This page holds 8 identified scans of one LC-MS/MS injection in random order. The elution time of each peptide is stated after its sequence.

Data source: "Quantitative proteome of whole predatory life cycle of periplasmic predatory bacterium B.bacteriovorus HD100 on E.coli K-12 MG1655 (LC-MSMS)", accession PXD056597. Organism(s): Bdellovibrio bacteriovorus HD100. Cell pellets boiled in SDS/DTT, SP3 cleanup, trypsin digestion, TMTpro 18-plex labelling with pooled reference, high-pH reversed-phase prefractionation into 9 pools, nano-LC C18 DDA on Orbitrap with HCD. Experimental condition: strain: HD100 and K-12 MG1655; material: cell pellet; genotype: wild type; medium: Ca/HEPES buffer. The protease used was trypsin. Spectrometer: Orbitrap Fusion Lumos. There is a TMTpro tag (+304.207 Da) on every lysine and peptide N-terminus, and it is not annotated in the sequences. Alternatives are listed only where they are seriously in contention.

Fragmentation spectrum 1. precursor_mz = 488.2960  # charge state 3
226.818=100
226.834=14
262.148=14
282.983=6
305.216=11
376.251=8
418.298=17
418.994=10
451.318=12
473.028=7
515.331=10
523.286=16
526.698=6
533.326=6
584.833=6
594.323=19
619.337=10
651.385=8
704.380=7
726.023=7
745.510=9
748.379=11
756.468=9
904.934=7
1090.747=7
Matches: {"AM[+15.9949]AIQLIINR": "99%"}
Assigned peaks:
226.818=100 <?>
226.834=14 <?>
262.148=14 <?>
282.983=6 <?>
305.216=11 <cleaved tag>
376.251=8 <b(1)>
418.298=17 <?>
418.994=10 <?>
451.318=12 <?>
473.028=7 <?>
515.331=10 <y(4)>
523.286=16 <b(2)>
526.698=6 <?>
533.326=6 <?>
584.833=6 <?>
594.323=19 <b(3)>
619.337=10 <?>
651.385=8 <?>
704.380=7 <?>
726.023=7 <?>
745.510=9 <?>
748.379=11 <?>
756.468=9 <y(6)>
904.934=7 <?>
1090.747=7 <?>
Recorded at 74.1 min

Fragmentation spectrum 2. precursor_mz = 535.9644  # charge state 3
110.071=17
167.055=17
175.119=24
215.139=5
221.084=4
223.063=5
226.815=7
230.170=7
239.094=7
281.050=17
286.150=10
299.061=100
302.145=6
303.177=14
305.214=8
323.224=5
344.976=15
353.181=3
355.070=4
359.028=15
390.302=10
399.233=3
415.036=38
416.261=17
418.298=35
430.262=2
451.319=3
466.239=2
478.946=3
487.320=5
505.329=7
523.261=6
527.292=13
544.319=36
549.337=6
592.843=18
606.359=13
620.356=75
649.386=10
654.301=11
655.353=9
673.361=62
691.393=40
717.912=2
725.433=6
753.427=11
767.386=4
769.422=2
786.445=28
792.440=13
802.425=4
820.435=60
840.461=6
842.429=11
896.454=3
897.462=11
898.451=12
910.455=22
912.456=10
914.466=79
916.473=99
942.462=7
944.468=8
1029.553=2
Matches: {"ISDAEIEQLQR": "99%"}
Assigned peaks:
110.071=17 <?>
167.055=17 <?>
175.119=24 <y(1)>
215.139=5 <?>
221.084=4 <?>
223.063=5 <?>
226.815=7 <?>
230.170=7 <?>
239.094=7 <?>
281.050=17 <?>
286.150=10 <y(2)-NH3>
299.061=100 <?>
302.145=6 <?>
303.177=14 <y(2)>
305.214=8 <cleaved tag>
323.224=5 <?>
344.976=15 <?>
353.181=3 <?>
355.070=4 <?>
359.028=15 <?>
390.302=10 <a(1)>
399.233=3 <y(3)-NH3>
415.036=38 <?>
416.261=17 <y(3)>
418.298=35 <b(1)>
430.262=2 <?>
451.319=3 <?>
466.239=2 <?>
478.946=3 <?>
487.320=5 <b(2)-H2O>
505.329=7 <b(2)>
523.261=6 <?>
527.292=13 <y(4)-NH3>
544.319=36 <y(4)>
549.337=6 <?>
592.843=18 <?>
606.359=13 <?>
620.356=75 <b(3)>
649.386=10 <?>
654.301=11 <?>
655.353=9 <y(5)-H2O>
673.361=62 <y(5)>
691.393=40 <b(4)>
717.912=2 <?>
725.433=6 <?>
753.427=11 <?>
767.386=4 <?>
769.422=2 <y(6)-NH3>
786.445=28 <y(6)>
792.440=13 <a(5)>
802.425=4 <b(5)-H2O>
820.435=60 <b(5)>
840.461=6 <?>
842.429=11 <?>
896.454=3 <?>
897.462=11 <?>
898.451=12 <?>
910.455=22 <?>
912.456=10 <?>
914.466=79 <?>
916.473=99 <?>
942.462=7 <?>
944.468=8 <?>
1029.553=2 <?>
Recorded at 61.7 min

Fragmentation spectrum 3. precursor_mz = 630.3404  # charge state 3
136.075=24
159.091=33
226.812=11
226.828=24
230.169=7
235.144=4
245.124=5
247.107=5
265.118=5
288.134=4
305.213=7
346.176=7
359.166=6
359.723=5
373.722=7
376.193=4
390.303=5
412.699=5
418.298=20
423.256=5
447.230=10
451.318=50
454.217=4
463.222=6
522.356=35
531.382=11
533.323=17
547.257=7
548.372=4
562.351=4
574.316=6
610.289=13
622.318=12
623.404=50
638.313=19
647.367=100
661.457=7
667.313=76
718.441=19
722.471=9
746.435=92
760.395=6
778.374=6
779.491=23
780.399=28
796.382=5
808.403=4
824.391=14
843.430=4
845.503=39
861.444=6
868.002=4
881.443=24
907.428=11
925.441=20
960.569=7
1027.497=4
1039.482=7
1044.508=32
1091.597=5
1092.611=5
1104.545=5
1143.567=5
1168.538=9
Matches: {"LDNVVYTLGYANSR": "99%"}
Assigned peaks:
136.075=24 <imm. Y>
159.091=33 <?>
226.812=11 <?>
226.828=24 <?>
230.169=7 <?>
235.144=4 <?>
245.124=5 <y(2)-NH3>
247.107=5 <internal YT-H2O>
265.118=5 <internal YT>
288.134=4 <?>
305.213=7 <cleaved tag>
346.176=7 <?>
359.166=6 <y(3)-NH3>
359.723=5 <?>
373.722=7 <?>
376.193=4 <y(3)>
390.303=5 <a(1)>
412.699=5 <?>
418.298=20 <b(1)>
423.256=5 <?>
447.230=10 <y(4)>
451.318=50 <?>
454.217=4 <?>
463.222=6 <?>
522.356=35 <?>
531.382=11 <?>
533.323=17 <b(2)>
547.257=7 <?>
548.372=4 <?>
562.351=4 <?>
574.316=6 <?>
610.289=13 <y(5)>
622.318=12 <?>
623.404=50 <?>
638.313=19 <?>
647.367=100 <b(3)>
661.457=7 <?>
667.313=76 <y(6)>
718.441=19 <a(4)>
722.471=9 <?>
746.435=92 <b(4)>
760.395=6 <?>
778.374=6 <?>
779.491=23 <?>
780.399=28 <y(7)>
796.382=5 <?>
808.403=4 <?>
824.391=14 <?>
843.430=4 <?>
845.503=39 <b(5)>
861.444=6 <?>
868.002=4 <?>
881.443=24 <y(8)>
907.428=11 <?>
925.441=20 <?>
960.569=7 <?>
1027.497=4 <?>
1039.482=7 <?>
1044.508=32 <y(9)>
1091.597=5 <b(7)-H2O>
1092.611=5 <?>
1104.545=5 <?>
1143.567=5 <y(10)>
1168.538=9 <?>
Recorded at 79.4 min

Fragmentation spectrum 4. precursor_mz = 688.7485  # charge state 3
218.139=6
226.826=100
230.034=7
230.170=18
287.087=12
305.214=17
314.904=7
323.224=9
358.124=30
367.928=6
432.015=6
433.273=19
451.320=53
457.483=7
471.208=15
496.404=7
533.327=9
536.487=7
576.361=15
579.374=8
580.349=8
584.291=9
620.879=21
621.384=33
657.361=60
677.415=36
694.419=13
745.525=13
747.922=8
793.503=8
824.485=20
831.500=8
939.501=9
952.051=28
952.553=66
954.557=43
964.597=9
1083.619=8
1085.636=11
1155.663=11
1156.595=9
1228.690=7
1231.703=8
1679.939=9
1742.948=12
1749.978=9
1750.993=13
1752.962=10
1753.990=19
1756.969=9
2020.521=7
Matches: {"QFLKDFPEK": "99%"}
Assigned peaks:
218.139=6 <?>
226.826=100 <?>
230.034=7 <?>
230.170=18 <?>
287.087=12 <?>
305.214=17 <cleaved tag>
314.904=7 <?>
323.224=9 <?>
358.124=30 <?>
367.928=6 <?>
432.015=6 <?>
433.273=19 <b(1)>
451.320=53 <y(1)>
457.483=7 <?>
471.208=15 <?>
496.404=7 <?>
533.327=9 <?>
536.487=7 <?>
576.361=15 <?>
579.374=8 <?>
580.349=8 <?>
584.291=9 <?>
620.879=21 <b(5)^2>
621.384=33 <b(5)^2+i>
657.361=60 <?>
677.415=36 <y(3)>
694.419=13 <b(6)^2>
745.525=13 <?>
747.922=8 <?>
793.503=8 <?>
824.485=20 <y(4)>
831.500=8 <?>
939.501=9 <y(5)>
952.051=28 <?>
952.553=66 <?>
954.557=43 <?>
964.597=9 <?>
1083.619=8 <?>
1085.636=11 <?>
1155.663=11 <?>
1156.595=9 <?>
1228.690=7 <?>
1231.703=8 <?>
1679.939=9 <?>
1742.948=12 <?>
1749.978=9 <?>
1750.993=13 <?>
1752.962=10 <?>
1753.990=19 <?>
1756.969=9 <?>
2020.521=7 <?>
Recorded at 71.9 min

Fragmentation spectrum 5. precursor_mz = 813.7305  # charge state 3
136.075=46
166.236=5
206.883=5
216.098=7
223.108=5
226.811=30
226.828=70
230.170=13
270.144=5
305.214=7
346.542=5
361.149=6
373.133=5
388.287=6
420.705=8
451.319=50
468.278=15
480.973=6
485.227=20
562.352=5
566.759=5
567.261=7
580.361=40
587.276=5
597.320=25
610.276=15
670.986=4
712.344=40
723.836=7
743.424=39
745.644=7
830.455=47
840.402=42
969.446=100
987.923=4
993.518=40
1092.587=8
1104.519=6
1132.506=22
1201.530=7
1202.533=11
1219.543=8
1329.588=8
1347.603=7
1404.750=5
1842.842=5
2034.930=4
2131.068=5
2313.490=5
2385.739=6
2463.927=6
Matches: {"YEDQEYSQVYSYEK": "99%"}
Assigned peaks:
136.075=46 <imm. Y>
166.236=5 <?>
206.883=5 <?>
216.098=7 <internal SQ>
223.108=5 <?>
226.811=30 <?>
226.828=70 <?>
230.170=13 <?>
270.144=5 <?>
305.214=7 <cleaved tag>
346.542=5 <?>
361.149=6 <?>
373.133=5 <internal EDQ>
388.287=6 <?>
420.705=8 <?>
451.319=50 <y(1)>
468.278=15 <b(1)>
480.973=6 <?>
485.227=20 <?>
562.352=5 <y(2)-H2O>
566.759=5 <?>
567.261=7 <?>
580.361=40 <y(2)>
587.276=5 <?>
597.320=25 <b(2)>
610.276=15 <?>
670.986=4 <?>
712.344=40 <b(3)>
723.836=7 <?>
743.424=39 <y(3)>
745.644=7 <?>
830.455=47 <y(4)>
840.402=42 <b(4)>
969.446=100 <b(5)>
987.923=4 <?>
993.518=40 <y(5)>
1092.587=8 <y(6)>
1104.519=6 <a(6)>
1132.506=22 <b(6)>
1201.530=7 <b(7)-H2O>
1202.533=11 <?>
1219.543=8 <b(7)>
1329.588=8 <b(8)-H2O>
1347.603=7 <b(8)>
1404.750=5 <?>
1842.842=5 <?>
2034.930=4 <?>
2131.068=5 <?>
2313.490=5 <?>
2385.739=6 <?>
2463.927=6 <?>
Recorded at 61.0 min

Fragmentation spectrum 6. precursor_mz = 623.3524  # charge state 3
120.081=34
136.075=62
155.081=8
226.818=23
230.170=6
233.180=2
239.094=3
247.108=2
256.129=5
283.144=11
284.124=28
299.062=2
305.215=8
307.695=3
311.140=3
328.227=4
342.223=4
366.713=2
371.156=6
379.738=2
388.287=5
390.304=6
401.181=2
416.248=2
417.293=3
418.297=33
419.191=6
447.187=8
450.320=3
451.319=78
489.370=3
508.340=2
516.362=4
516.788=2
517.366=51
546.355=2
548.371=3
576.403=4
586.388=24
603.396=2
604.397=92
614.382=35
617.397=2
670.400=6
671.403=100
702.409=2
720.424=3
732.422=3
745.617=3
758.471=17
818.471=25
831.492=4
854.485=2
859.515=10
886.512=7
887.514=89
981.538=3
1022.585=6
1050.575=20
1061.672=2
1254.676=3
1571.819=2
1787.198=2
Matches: {"LVSPGEYFGYK": "99%"}
Assigned peaks:
120.081=34 <imm. F>
136.075=62 <imm. Y>
155.081=8 <internal PG>
226.818=23 <?>
230.170=6 <?>
233.180=2 <?>
239.094=3 <?>
247.108=2 <?>
256.129=5 <?>
283.144=11 <internal YF-CO>
284.124=28 <internal PGE>
299.062=2 <?>
305.215=8 <cleaved tag>
307.695=3 <y(2)^2>
311.140=3 <internal YF>
328.227=4 <?>
342.223=4 <?>
366.713=2 <?>
371.156=6 <internal SPGE>
379.738=2 <?>
388.287=5 <?>
390.304=6 <a(1)>
401.181=2 <?>
416.248=2 <?>
417.293=3 <?>
418.297=33 <b(1)>
419.191=6 <?>
447.187=8 <internal PGEY>
450.320=3 <?>
451.319=78 <y(1)>
489.370=3 <a(2)>
508.340=2 <?>
516.362=4 <?>
516.788=2 <?>
517.366=51 <b(2)>
546.355=2 <?>
548.371=3 <?>
576.403=4 <a(3)>
586.388=24 <b(3)-H2O>
603.396=2 <?>
604.397=92 <b(3)>
614.382=35 <y(2)>
617.397=2 <?>
670.400=6 <?>
671.403=100 <y(3)>
702.409=2 <?>
720.424=3 <?>
732.422=3 <?>
745.617=3 <?>
758.471=17 <b(5)>
818.471=25 <y(4)>
831.492=4 <?>
854.485=2 <?>
859.515=10 <a(6)>
886.512=7 <?>
887.514=89 <b(6)>
981.538=3 <y(5)>
1022.585=6 <a(7)>
1050.575=20 <b(7)>
1061.672=2 <?>
1254.676=3 <b(9)>
1571.819=2 <?>
1787.198=2 <?>
Recorded at 80.1 min

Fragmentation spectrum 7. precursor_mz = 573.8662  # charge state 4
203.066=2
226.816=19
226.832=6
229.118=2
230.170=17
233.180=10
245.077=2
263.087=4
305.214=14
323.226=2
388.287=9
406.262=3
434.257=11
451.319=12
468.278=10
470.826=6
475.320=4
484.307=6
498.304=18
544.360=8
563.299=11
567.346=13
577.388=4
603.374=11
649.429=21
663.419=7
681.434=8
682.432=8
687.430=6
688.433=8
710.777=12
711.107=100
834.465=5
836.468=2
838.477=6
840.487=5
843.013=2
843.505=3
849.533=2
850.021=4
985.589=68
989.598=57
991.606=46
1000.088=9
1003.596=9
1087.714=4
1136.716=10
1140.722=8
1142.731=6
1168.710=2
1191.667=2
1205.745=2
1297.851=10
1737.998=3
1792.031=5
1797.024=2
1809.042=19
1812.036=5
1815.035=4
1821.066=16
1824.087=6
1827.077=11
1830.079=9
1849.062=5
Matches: {"EEKPLFGKK": "99%"}
Assigned peaks:
203.066=2 <?>
226.816=19 <?>
226.832=6 <?>
229.118=2 <?>
230.170=17 <?>
233.180=10 <?>
245.077=2 <?>
263.087=4 <?>
305.214=14 <cleaved tag>
323.226=2 <?>
388.287=9 <?>
406.262=3 <a(1)>
434.257=11 <b(1)>
451.319=12 <y(1)>
468.278=10 <?>
470.826=6 <y(3)^2>
475.320=4 <?>
484.307=6 <?>
498.304=18 <b(3)^2>
544.360=8 <y(4)^2>
563.299=11 <b(2)>
567.346=13 <?>
577.388=4 <y(7)^3>
603.374=11 <b(5)^2>
649.429=21 <y(6)^2>
663.419=7 <?>
681.434=8 <?>
682.432=8 <?>
687.430=6 <?>
688.433=8 <?>
710.777=12 <?>
711.107=100 <?>
834.465=5 <?>
836.468=2 <?>
838.477=6 <?>
840.487=5 <?>
843.013=2 <?>
843.505=3 <?>
849.533=2 <?>
850.021=4 <?>
985.589=68 <?>
989.598=57 <?>
991.606=46 <?>
1000.088=9 <?>
1003.596=9 <?>
1087.714=4 <y(4)>
1136.716=10 <?>
1140.722=8 <?>
1142.731=6 <?>
1168.710=2 <?>
1191.667=2 <?>
1205.745=2 <b(5)>
1297.851=10 <y(6)>
1737.998=3 <?>
1792.031=5 <?>
1797.024=2 <?>
1809.042=19 <?>
1812.036=5 <?>
1815.035=4 <?>
1821.066=16 <?>
1824.087=6 <?>
1827.077=11 <?>
1830.079=9 <?>
1849.062=5 <?>
Recorded at 57.6 min

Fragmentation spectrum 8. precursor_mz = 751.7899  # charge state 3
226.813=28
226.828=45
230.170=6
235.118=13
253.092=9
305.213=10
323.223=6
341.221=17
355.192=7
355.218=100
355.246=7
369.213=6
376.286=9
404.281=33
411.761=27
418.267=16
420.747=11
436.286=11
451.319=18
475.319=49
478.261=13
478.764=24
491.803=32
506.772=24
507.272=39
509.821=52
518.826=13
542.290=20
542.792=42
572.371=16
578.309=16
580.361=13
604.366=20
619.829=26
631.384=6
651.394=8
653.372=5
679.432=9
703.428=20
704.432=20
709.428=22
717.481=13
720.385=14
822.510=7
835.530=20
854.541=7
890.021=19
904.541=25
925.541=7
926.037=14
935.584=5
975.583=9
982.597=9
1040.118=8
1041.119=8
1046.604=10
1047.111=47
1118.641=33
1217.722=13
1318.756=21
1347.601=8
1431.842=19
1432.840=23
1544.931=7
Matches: {"VAPHILTVAPDLKDR": "99%"}
Assigned peaks:
226.813=28 <?>
226.828=45 <?>
230.170=6 <?>
235.118=13 <internal PH>
253.092=9 <?>
305.213=10 <cleaved tag>
323.223=6 <?>
341.221=17 <?>
355.192=7 <?>
355.218=100 <b(4)^2>
355.246=7 <?>
369.213=6 <internal TVAP>
376.286=9 <a(1)>
404.281=33 <b(1)>
411.761=27 <b(5)^2>
418.267=16 <y(4)^2>
420.747=11 <?>
436.286=11 <?>
451.319=18 <?>
475.319=49 <b(2)>
478.261=13 <?>
478.764=24 <?>
491.803=32 <?>
506.772=24 <?>
507.272=39 <?>
509.821=52 <b(7)-H2O^2>
518.826=13 <b(7)^2>
542.290=20 <?>
542.792=42 <?>
572.371=16 <b(3)>
578.309=16 <?>
580.361=13 <?>
604.366=20 <?>
619.829=26 <?>
631.384=6 <?>
651.394=8 <?>
653.372=5 <?>
679.432=9 <?>
703.428=20 <?>
704.432=20 <y(3)-H2O>
709.428=22 <b(4)>
717.481=13 <?>
720.385=14 <?>
822.510=7 <b(5)>
835.530=20 <y(4)>
854.541=7 <?>
890.021=19 <y(13)^2>
904.541=25 <?>
925.541=7 <y(14)^2>
926.037=14 <y(14)^2+i>
935.584=5 <b(6)>
975.583=9 <?>
982.597=9 <b(13)^2>
1040.118=8 <b(14)^2>
1041.119=8 <?>
1046.604=10 <?>
1047.111=47 <?>
1118.641=33 <y(7)>
1217.722=13 <y(8)>
1318.756=21 <y(9)>
1347.601=8 <?>
1431.842=19 <y(10)>
1432.840=23 <y(10)+i>
1544.931=7 <y(11)>
Recorded at 66.9 min